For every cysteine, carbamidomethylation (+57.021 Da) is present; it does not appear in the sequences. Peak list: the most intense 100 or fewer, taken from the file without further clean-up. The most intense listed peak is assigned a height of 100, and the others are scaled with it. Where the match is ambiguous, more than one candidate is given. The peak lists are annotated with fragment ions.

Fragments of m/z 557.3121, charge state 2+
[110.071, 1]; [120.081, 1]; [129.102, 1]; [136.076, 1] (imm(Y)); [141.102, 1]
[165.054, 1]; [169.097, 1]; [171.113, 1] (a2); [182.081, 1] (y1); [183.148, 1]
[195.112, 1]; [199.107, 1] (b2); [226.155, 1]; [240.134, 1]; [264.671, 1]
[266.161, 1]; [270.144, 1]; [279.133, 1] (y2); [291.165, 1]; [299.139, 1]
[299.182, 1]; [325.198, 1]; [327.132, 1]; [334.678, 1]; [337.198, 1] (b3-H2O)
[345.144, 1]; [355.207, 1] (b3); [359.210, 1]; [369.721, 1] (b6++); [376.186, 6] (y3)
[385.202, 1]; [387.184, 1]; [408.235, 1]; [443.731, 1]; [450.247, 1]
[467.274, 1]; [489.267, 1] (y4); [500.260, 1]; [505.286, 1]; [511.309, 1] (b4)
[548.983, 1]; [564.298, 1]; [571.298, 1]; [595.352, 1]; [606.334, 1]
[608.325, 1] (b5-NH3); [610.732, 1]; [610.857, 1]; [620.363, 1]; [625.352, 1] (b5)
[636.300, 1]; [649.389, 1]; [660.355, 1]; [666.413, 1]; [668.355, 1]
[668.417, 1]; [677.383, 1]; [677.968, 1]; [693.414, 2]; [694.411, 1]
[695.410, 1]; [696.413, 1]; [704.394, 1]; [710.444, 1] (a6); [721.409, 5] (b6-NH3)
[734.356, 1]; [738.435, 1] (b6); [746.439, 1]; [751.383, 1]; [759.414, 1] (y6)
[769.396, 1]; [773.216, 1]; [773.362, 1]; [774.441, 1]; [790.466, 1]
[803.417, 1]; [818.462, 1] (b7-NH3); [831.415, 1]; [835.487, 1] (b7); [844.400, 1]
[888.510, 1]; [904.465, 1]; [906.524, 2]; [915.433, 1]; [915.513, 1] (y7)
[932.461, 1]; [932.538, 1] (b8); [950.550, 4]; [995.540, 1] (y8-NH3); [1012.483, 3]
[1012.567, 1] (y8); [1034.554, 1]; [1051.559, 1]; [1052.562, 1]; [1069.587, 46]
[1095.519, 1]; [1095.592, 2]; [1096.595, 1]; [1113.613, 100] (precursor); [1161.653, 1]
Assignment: TPRRNIPPY
Conf.: highly likely, 90%
PTMs: none
Calculated monoisotopic mass: 1112.6091 Da
Mass error: +0.5 ppm
Protein match: X-ray repair cross-complementing protein 6 (XRCC6, P12956)
Position in protein: 401-409
Measured neutral mass: 1112.610 Da

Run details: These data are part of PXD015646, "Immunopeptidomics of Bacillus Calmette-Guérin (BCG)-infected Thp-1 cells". Recorded for this sample: organism: Homo sapiens infected with Mycobacterium bovis BCG; strain: THP-1; material: macrophage-like cells (PMA-differentiated); treatment: infection with BCG-GFP; extract: HLA class I-bound peptides (W6/32 immunoprecipitation); fraction: pooled even HPLC fractions. The spectra come from peptides that were not subjected to protease digestion. Instrument of acquisition: Orbitrap Fusion Lumos.